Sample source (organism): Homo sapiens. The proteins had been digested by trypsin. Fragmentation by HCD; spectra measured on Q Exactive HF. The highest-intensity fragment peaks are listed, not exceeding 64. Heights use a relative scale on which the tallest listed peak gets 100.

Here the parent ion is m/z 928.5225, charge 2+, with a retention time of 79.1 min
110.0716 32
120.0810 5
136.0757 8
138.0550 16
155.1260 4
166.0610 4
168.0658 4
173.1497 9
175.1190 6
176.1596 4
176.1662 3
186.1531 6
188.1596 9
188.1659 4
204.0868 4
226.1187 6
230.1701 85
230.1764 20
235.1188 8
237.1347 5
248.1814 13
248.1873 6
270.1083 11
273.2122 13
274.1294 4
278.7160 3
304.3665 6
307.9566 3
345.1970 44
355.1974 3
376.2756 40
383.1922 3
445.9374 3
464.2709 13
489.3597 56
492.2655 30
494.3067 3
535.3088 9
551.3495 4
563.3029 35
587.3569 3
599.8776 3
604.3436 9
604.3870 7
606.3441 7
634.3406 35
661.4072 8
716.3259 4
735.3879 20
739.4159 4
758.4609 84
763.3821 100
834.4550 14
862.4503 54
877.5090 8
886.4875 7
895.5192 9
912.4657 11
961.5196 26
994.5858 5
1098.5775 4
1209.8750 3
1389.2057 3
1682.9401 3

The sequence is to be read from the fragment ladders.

Precursor record: m/z 928.5225 | charge 2+ | neutral mass 1855.030 Da.

Beginning at water plus a proton (19.018), read the y ions from the C-terminus:
y1 376.2756: +357.2578 = K(+229.16)
y2 489.3597: +113.0841 = L/I
y3 604.3870: +115.0273 = D
y4 661.4072: +57.0202 = G
y5 758.4609: +97.0537 = P
y6 895.5192: +137.0583 = H
y7 994.5858: +99.0666 = V
From the last y ion to the intact peptide (MH+): 861.45 = residues not identified by this step

b ladder from the N-terminus, baseline proton = 1.007:
b1 345.1970: +344.1897 = D with the terminal +229.16
b2 492.2655: +147.0685 = F
b3 563.3029: +71.0374 = A
b4 634.3406: +71.0377 = A
b5 763.3821: +129.0415 = E
b6 862.4503: +99.0682 = V
b7 961.5196: +99.0693 = V
b8 1098.5775: +137.0579 = H

The match is [TMT6plex]-DFAAEVVHPGDLK[TMT6plex] (calculated mass 1855.025 Da). Caveat: nothing in these steps tells L from I.

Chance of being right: 99%
Interpreted peaks: {"y1": 376.28, "y2": 489.36, "y3": 604.39, "y4": 661.41, "y5": 758.46, "y6": 895.52, "y7": 994.59, "b1": 345.20, "b2": 492.27, "b3": 563.30, "b4": 634.34, "b5": 763.38, "b6": 862.45, "b7": 961.52, "b8": 1098.58, "y3-NH3": 587.36, "y6-H2O": 877.51, "a2": 464.27, "a3": 535.31, "a4": 606.34, "a5": 735.39, "a6": 834.46, "internal-HP": 235.12, "internal-VH": 237.13, "internal-PGD": 270.11, "internal-PGDL": 383.19, "immonium H": 110.07, "immonium F": 120.08, "cleaved tag": 230.17}